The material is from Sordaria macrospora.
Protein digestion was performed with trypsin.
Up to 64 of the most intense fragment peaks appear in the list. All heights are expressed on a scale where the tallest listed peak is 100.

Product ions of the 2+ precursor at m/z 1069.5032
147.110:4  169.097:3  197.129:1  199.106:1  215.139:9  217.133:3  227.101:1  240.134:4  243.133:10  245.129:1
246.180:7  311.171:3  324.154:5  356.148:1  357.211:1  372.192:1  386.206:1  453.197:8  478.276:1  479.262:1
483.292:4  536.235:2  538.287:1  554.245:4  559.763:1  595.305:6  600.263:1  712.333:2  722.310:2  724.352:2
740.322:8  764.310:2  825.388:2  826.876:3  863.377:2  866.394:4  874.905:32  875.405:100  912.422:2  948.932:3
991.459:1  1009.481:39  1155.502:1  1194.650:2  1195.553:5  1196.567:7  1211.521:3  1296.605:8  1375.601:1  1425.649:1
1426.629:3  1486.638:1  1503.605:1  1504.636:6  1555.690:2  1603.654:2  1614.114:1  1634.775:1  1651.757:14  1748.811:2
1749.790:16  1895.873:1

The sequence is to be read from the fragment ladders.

The neutral mass of the precursor (m/z 1069.5032, 2+) is 2136.992 Da.

y ladder, read from the C-terminal end, beginning with water plus a proton (19.018):
y1 147.110: +128.092 = K
y2 246.180: +99.070 = V
y4 538.287: +292.107 = a gap that fits E + Y (order open)
y5 595.305: +57.018 = G
y6 724.352: +129.047 = E
y7 825.388: +101.036 = T
y8 912.422: +87.034 = S
y9 1009.481: +97.059 = P
y10 1195.553: +186.072 = W
y11 1296.605: +101.052 = T
y12 1425.649: +129.044 = E
y14 1651.757: +226.108 = a gap that fits E + P (order open)
y15 1748.811: +97.054 = P
y16 1895.873: +147.062 = F
MH+ - last y ion: 242.13 = a gap that fits E + L/I, or K + N (order open)

Together the steps give [242.13 Da]FP[226.108 Da]ETWPSTEG[292.107 Da]VK, with each open stretch written as its mass.

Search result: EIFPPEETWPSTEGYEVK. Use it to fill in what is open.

242.13: EI, 242.127 by calculation
226.108: PE, 226.095 by calculation
292.107: YE, 292.106 by calculation
Total: 2136.989 Da calculated, 2136.992 Da from the precursor.

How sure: 99%
Annotated peaks:
mz,ion
147.110,y1
246.180,y2
538.287,y4
595.305,y5
724.352,y6
825.388,y7
912.422,y8
1009.481,y9
1195.553,y10
1296.605,y11
1425.649,y12
1651.757,y14
1748.811,y15
874.905,y15 2+
1895.873,y16
243.133,b2
357.211,y3-H2O
991.459,y9-H2O
866.394,y15-NH3 2+
372.192,b3-H2O
215.139,a2
199.106,int PE-CO
217.133,int FP-CO
227.101,int PE
245.129,int FP
324.154,int PPE
453.197,int PPEE
554.245,int PPEET
740.322,int PPEETW